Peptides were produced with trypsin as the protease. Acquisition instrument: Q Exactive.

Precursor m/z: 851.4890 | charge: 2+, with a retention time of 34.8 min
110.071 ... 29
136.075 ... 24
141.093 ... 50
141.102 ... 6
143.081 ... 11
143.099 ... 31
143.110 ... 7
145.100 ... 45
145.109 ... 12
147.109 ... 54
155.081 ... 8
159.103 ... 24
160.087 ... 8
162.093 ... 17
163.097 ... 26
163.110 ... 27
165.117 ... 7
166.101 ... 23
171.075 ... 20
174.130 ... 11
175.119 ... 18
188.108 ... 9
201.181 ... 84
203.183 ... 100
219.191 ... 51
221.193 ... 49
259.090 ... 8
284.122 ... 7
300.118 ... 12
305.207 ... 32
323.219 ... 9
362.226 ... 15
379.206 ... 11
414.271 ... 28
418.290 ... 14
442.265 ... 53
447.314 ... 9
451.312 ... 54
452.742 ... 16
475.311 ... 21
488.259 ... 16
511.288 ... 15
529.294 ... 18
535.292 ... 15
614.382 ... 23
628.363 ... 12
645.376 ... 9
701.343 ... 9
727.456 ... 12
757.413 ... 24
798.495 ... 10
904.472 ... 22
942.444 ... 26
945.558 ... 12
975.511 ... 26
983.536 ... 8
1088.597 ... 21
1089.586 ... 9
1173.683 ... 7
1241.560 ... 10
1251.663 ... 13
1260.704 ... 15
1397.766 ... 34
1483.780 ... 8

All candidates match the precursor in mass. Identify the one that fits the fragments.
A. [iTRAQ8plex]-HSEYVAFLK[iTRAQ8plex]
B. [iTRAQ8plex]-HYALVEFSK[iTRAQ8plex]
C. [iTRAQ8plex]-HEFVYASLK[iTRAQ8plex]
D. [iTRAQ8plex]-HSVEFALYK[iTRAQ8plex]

Result: D, [iTRAQ8plex]-HSVEFALYK[iTRAQ8plex].

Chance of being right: 99%
Peak identities:
y1+ 451.312
y2+ 614.382
y3+ 727.456
y4+ 798.495
y5+ 945.558
y7+ 1173.683
y8+ 1260.704
b1+ 442.265
b2+ 529.294
b3+ 628.363
b4+ 757.413
b4++ 379.206
b5+ 904.472
b5++ 452.742
b6+ 975.511
b6++ 488.259
b7+ 1088.597
b8+ 1251.663
b2-H2O+ 511.288
a1+ 414.271
immonium H 110.071
immonium Y 136.075
tag ion 305.207